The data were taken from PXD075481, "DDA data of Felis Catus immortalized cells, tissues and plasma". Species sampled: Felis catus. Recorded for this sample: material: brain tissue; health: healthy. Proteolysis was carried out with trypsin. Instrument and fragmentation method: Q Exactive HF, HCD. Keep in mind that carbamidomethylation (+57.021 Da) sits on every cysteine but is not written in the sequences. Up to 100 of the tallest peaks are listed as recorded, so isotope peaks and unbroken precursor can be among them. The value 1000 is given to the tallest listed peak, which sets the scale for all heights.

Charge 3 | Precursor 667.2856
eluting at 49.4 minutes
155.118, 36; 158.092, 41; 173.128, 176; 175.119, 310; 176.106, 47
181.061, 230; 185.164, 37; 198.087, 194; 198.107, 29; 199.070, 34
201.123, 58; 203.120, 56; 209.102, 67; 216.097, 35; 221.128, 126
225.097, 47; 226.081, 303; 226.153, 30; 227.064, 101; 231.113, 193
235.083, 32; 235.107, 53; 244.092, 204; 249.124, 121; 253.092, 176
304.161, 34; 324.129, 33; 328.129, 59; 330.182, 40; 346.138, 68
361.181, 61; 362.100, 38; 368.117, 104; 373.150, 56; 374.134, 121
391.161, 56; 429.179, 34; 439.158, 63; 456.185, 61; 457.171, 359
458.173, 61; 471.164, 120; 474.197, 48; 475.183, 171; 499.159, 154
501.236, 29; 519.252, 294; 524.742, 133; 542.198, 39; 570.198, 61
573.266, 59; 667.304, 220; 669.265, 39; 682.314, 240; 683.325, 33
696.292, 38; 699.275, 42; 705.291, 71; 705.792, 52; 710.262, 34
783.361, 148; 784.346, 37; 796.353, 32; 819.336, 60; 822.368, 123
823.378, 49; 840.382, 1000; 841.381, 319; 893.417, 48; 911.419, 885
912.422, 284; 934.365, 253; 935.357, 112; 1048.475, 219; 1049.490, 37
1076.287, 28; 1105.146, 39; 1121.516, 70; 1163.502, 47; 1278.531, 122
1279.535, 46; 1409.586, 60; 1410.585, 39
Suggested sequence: QDFTVMDDHAGTYGTGER (99%)
Precursor mass error: -1.4 ppm
Bonds covered: 14 of 17
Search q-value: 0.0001
Protein match: Microtubule-associated protein (MAPT, A0ABI7XG37)
Residues: 6-23
Species: Felis catus
Neutral mass: 1998.835 Da
Stretches of unproven order: Q1-D2, T4-V5, G14-T15
Identified fragments: 840.38 is y8 | 911.42 is y9 | 841.38 is y8 13C | 175.12 is y1 | 226.08 is b2-H2O | 519.25 is y5 | 912.42 is y9 13C | 934.37 is b8-H2O | 682.31 is y6 | 1048.48 is y10 | 244.09 is b2 | 231.11 is int(FT-H2O) | 173.13 is int(TV-CO) | 253.09 is int(DH) | 475.18 is b4-NH3 | 499.16 is int(MDDH) | 783.36 is y7 | 524.74 is y10++ | 221.13 is int(FT-CO) | 822.37 is y8-H2O | 1278.53 is y12 | 374.13 is b3-NH3 | 249.12 is int(FT) | 368.12 is int(DDH) | 227.06 is b2-NH3 | 705.29 is y13++ | 209.10 is int(HA) | 439.16 is int(DDHA) | 361.18 is y3 | 819.34 is b7-H2O | 573.27 is b5-H2O | 201.12 is int(TV) | 373.15 is b3-H2O | 391.16 is b3 | 705.79 is y13++ 13C | 823.38 is y8-H2O 13C | 474.20 is b4-H2O | 1163.50 is y11 | 225.10 is int(DH-CO) | 1279.54 is y12 13C | 158.09 is y1-NH3 | 362.10 is int(MDD) | 216.10 is a2 | 304.16 is y2 | 324.13 is int(DHA) | 501.24 is y5-H2O